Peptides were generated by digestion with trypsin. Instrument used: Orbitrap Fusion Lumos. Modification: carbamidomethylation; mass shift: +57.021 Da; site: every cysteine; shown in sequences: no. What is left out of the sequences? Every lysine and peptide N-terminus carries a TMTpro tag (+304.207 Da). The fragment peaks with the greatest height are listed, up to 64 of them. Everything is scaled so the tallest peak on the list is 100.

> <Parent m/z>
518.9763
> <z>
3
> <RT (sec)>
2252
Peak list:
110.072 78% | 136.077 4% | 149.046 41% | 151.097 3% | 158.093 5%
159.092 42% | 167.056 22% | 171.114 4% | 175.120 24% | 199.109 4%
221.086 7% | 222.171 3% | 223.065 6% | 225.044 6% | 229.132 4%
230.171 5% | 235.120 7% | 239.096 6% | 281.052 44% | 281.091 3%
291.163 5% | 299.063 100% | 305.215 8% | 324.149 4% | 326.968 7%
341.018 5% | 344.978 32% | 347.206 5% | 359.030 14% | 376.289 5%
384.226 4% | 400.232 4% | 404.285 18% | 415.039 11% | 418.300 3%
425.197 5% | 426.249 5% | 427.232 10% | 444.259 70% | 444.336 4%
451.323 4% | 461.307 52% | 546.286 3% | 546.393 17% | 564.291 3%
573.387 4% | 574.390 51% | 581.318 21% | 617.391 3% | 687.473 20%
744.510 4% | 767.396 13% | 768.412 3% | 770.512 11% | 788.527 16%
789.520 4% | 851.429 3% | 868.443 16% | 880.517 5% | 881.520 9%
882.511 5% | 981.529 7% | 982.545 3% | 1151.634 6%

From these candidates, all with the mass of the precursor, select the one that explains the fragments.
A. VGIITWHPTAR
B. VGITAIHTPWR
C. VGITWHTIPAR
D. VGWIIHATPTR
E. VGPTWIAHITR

VGIITWHPTAR, option A. Looking at matched b and y ions, we get 14 for A, 6 for B, 6 for C, 4 for D and 4 for E.

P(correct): 0.99
Peak identities: 110.072 -> H immonium, 158.093 -> y1-NH3, 159.092 -> W immonium, 171.114 -> int(GI), 175.120 -> y1, 199.109 -> int(PT), 229.132 -> y2-NH3, 235.120 -> int(HP), 291.163 -> y5 2+, 305.215 -> intact tag, 324.149 -> int(WH), 347.206 -> y3, 376.289 -> a1, 404.285 -> b1, 425.197 -> int(TWH), 426.249 -> y4-H2O, 427.232 -> y4-NH3, 444.259 -> y4, 461.307 -> b2, 546.393 -> a3, 564.291 -> y5-NH3, 574.390 -> b3, 581.318 -> y5, 687.473 -> b4, 767.396 -> y6, 770.512 -> b5-H2O, 788.527 -> b5, 868.443 -> y7, 981.529 -> y8, 1151.634 -> y10